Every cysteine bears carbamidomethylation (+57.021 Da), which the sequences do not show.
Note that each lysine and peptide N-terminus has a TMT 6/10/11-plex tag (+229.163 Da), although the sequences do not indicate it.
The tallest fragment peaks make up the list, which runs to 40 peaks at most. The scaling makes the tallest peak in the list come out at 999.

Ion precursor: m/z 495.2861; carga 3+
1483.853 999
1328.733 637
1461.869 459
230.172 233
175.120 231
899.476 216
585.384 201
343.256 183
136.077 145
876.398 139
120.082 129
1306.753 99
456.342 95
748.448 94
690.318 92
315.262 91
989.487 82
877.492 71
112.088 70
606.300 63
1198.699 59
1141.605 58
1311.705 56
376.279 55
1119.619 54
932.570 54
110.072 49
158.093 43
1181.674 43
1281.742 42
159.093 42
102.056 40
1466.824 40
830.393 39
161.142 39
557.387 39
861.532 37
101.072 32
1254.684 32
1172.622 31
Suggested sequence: unidentified
Measured neutral mass: 1482.836 Da

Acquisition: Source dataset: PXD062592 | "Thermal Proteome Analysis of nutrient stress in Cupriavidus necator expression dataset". Origin (species): Cupriavidus necator H16. Experimental condition: strain: H16; material: cells. Protein digestion was performed with trypsin. Which instrument? Q Exactive. Charge deconvolution was applied to those fragments whose charge was readable.